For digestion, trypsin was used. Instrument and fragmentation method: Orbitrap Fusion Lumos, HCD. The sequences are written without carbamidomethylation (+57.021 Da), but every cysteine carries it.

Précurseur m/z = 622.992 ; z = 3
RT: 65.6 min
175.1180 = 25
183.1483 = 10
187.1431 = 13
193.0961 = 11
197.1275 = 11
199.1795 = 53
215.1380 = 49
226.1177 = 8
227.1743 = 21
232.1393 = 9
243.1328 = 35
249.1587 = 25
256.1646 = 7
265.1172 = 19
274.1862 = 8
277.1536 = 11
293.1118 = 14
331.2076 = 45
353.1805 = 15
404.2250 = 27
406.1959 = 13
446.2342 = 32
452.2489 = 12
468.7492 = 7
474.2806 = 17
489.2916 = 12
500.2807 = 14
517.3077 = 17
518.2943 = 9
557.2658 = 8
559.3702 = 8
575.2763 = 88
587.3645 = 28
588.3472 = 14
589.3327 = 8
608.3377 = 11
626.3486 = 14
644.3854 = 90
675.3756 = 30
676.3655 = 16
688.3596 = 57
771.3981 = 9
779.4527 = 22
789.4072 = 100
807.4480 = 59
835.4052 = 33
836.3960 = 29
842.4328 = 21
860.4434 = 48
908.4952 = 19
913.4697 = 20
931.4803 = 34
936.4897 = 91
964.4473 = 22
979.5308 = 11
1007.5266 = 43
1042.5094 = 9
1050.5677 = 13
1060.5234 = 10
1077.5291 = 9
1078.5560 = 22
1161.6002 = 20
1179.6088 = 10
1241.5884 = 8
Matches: {"RFGLLGYEAATLEDVGR": 0.99}
PTMs: none
Elemental formula: C83H131N23O26
Calculated monoisotopic mass: 1865.9636 Da
Explained intensity: 77%
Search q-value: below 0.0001
Order not fixed by the main ion series: R1-L4
What each peak is: 175.1180 [y1], 187.1431 [int(TL-CO)], 197.1275 [int(TL-H2O)], 199.1795 [int(LL-CO)], 215.1380 [int(TL)], 227.1743 [int(LL)], 232.1393 [y2], 243.1328 [int(LE)], 265.1172 [int(YE-CO)], 293.1118 [int(YE)], 331.2076 [y3], 404.2250 [b7(2+)], 446.2342 [y4], 468.7492 [b8(2+)], 474.2806 [b4], 557.2658 [y5-H2O], 559.3702 [a5], 575.2763 [y5], 587.3645 [b5], 644.3854 [b6], 688.3596 [y6], 771.3981 [y7-H2O], 779.4527 [a7], 789.4072 [y7], 807.4480 [b7], 842.4328 [y8-H2O], 860.4434 [y8], 908.4952 [a8], 913.4697 [y9-H2O], 931.4803 [y9], 936.4897 [b8], 979.5308 [a9], 1007.5266 [b9], 1042.5094 [y10-H2O], 1050.5677 [a10], 1060.5234 [y10], 1078.5560 [b10], 1161.6002 [b11-H2O], 1179.6088 [b11]